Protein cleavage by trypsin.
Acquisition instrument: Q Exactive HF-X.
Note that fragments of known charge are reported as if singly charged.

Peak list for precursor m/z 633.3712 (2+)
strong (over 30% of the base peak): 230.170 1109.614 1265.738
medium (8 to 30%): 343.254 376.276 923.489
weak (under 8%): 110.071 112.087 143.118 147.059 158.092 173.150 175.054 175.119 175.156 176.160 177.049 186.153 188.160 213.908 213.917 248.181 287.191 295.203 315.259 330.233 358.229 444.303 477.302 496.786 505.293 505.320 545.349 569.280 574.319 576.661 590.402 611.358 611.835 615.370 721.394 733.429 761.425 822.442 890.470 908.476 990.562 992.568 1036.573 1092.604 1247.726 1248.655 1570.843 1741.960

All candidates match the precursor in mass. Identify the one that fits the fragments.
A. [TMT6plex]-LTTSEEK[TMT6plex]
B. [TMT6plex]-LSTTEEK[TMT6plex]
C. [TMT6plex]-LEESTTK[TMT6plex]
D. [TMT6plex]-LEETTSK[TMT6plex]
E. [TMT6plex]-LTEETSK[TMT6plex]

A = [TMT6plex]-LTTSEEK[TMT6plex]. Matched b and y ions stand at 10 for A, 6 for B, 4 for C, 4 for D and 6 for E.

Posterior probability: 0.98
Identified fragments: whole tag 230.170, a1 315.259, b1 343.254, y1 376.276, b2 444.303, y2 505.320, b3 545.349, y4 721.394, a5 733.429, b5 761.425, y5 822.442, b6 890.470, y6 923.489, precursor 1265.738